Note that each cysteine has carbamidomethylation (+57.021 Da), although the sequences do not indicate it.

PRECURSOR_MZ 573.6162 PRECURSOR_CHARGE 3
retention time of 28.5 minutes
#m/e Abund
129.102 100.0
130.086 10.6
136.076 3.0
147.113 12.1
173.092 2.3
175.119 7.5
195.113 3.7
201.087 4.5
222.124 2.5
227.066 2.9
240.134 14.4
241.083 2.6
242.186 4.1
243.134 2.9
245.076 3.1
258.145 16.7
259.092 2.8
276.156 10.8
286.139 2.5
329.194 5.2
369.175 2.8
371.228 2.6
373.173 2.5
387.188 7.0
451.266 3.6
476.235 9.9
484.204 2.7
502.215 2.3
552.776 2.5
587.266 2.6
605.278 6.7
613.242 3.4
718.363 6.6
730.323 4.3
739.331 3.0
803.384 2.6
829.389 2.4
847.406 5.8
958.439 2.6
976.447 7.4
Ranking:
* LKEDEKEELEAEEK (confidence 0.99)
PTMs: none
Formula: C72H119N17O31
Mass error: +0.6 ppm
Intensity explained: 83%
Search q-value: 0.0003
Taxon: Treponema denticola
Measured neutral mass: 1717.827 Da
Residues the ladder does not order: D4-E5, A11-E12
Identified fragments: 147.113 (y(1)), 276.156 (y(2)), 476.235 (y(4)), 605.278 (y(5)), 718.363 (y(6)), 847.406 (y(7)), 976.447 (y(8)), 552.776 (y(9) 2+), 739.331 (y(12) 2+), 803.384 (y(13) 2+), 242.186 (b(2)), 371.228 (b(3)), 129.102 (y(1)-H2O), 130.086 (y(1)-NH3), 258.145 (y(2)-H2O), 387.188 (y(3)-H2O), 587.266 (y(5)-H2O), 829.389 (y(7)-H2O), 958.439 (y(8)-H2O), 730.323 (y(12)-H2O 2+), 173.092 (internal EA-CO), 201.087 (internal EA), 227.066 (internal ED-H2O), 241.083 (internal EE-H2O), 243.134 (internal EL), 245.076 (internal ED), 259.092 (internal EE), 373.173 (internal KED), 502.215 (internal KEDE)

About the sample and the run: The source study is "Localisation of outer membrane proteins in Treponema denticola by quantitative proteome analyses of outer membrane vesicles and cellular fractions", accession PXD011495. Sample organism: Treponema denticola ATCC 35405. Sample conditions: strain: ATCC 35405. Proteins were proteolysed with trypsin. MS/MS on Q Exactive, fragmentation by HCD.